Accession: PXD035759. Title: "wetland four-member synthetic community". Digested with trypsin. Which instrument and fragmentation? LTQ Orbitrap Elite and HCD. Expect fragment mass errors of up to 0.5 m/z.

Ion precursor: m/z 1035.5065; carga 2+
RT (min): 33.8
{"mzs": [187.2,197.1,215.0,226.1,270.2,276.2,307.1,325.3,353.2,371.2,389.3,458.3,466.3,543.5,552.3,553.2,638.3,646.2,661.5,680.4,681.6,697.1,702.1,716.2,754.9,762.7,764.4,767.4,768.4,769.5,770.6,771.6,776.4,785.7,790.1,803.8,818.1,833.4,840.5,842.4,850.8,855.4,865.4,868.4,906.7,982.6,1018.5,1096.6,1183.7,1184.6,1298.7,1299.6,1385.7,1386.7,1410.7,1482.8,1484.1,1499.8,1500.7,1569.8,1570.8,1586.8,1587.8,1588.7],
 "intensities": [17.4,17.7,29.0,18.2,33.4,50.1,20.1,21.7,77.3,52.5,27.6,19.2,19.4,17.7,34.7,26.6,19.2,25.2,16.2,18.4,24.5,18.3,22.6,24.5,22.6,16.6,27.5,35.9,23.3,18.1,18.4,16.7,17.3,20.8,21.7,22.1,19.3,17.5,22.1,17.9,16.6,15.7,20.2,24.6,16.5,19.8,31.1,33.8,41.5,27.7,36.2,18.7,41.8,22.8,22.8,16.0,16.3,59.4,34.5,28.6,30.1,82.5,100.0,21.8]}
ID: GVLTLSNSDSNNTSQYITR
Match confidence: 0.99
Modifications: none | Molecular formula: C85H140N26O34 | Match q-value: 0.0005 | Protein's organism: Ruminiclostridium cellulolyticum | Measured neutral mass: 2068.998 Da
Peaks accounted for: 270.2 -> b3+, 276.2 -> y2+, 353.2 -> b4-H2O+, 371.2 -> b4+, 389.3 -> y3+, 466.3 -> b5-H2O+, 543.5 -> a6+, 552.3 -> y4+, 680.4 -> y5+, 767.4 -> y6+, 768.4 -> y6+ 13C, 868.4 -> y7+, 982.6 -> y8+, 1096.6 -> y9+, 1183.7 -> y10+, 1298.7 -> y11+, 1299.6 -> y11+ 13C, 1385.7 -> y12+, 1386.7 -> y12+ 13C, 1482.8 -> y13-NH3+, 1499.8 -> y13+, 1500.7 -> y13+ 13C, 1569.8 -> y14-NH3+, 1570.8 -> y14-NH3+ 13C, 1586.8 -> y14+, 1587.8 -> y14+ 13C